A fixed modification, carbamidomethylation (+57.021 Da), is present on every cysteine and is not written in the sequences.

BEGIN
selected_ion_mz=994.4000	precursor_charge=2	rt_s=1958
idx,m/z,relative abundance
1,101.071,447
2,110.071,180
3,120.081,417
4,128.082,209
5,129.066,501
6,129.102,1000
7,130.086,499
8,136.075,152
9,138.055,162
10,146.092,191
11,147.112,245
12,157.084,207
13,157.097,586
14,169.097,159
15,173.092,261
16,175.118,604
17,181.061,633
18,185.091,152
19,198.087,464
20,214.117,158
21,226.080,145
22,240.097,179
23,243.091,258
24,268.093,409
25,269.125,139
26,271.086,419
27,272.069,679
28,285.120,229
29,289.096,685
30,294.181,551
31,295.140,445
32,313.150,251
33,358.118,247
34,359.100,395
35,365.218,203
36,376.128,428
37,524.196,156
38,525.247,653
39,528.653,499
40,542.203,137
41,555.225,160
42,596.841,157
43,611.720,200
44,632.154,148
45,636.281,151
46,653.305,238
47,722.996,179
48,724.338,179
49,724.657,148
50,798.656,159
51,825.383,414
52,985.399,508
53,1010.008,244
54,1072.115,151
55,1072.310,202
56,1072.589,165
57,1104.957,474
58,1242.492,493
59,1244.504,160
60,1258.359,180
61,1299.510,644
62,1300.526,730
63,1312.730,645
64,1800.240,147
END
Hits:
- QCSPSQGPCCTAQCAFK with an M+1 precursor, probability 90%
Modifications: only the fixed ones
Intensity explained: 51%
From protein: Disintegrin and metalloproteinase domain-containing protein 10 (ADAM10, O14672)
Observed mass: 1986.785 Da (M+1 peak)
Residues whose order the peaks leave open: Q1-C2, P4-Q6, P8-C10
Assigned peaks:
147.112,y1
294.181,y2
365.218,y3
525.247,y4
653.305,y5
724.338,y6
825.383,y7
1242.492,y10
1299.510,y11
289.096,b2
376.128,b3
129.102,y1-H2O
130.086,y1-NH3
636.281,y5-NH3
271.086,b2-H2O
272.069,b2-NH3
358.118,b3-H2O
359.100,b3-NH3
542.203,b5-H2O
101.071,a1
157.097,int. SP-CO
173.092,int. TA
185.091,int. SP
295.140,int. PSQ-H2O
313.150,int. PSQ
120.081,F immonium

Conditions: The sample derives from Homo sapiens. Sample conditions: material: peripheral blood mononuclear cells; treatment: inflammatory stimulation plus dexamethasone; extract: cytoplasmic proteins. Protein cleavage by trypsin. Acquired with HCD fragmentation.